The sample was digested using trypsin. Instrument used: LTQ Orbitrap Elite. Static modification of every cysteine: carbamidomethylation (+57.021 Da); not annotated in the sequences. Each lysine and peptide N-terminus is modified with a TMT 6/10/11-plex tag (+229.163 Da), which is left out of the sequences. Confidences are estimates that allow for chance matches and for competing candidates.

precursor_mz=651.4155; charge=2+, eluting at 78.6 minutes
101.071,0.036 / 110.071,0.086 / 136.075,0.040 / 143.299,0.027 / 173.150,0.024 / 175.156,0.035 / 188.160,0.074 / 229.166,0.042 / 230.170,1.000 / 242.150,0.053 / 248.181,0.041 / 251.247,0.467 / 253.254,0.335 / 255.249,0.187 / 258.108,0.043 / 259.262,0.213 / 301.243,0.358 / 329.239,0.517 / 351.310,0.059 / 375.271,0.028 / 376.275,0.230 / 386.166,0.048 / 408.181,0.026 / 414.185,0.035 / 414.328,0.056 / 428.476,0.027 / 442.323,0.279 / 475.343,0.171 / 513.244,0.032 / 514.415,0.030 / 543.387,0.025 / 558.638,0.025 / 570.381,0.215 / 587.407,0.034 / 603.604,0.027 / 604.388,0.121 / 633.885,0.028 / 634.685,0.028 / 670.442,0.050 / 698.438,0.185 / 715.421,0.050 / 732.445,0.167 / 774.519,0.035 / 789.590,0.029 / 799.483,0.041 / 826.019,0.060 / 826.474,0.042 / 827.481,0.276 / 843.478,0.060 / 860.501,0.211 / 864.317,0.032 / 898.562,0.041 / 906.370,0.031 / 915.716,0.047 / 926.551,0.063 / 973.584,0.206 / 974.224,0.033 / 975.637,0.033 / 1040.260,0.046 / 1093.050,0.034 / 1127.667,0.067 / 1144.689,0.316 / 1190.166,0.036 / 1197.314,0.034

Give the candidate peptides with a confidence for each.
VIQQEVK
ID confidence: high

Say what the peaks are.
immonium Q at 101.071, whole tag at 230.170, internal IQ at 242.150, internal QE at 258.108, a1 at 301.243, b1 at 329.239, y1 at 376.275, internal QQE at 386.166, a2 at 414.328, b2 at 442.323, y2 at 475.343, b3 at 570.381, y3 at 604.388, a4 at 670.442, b4 at 698.438, y4-NH3 at 715.421, y4 at 732.445, a5 at 799.483, b5 at 827.481, y5-NH3 at 843.478, y5 at 860.501, b6 at 926.551, y6 at 973.584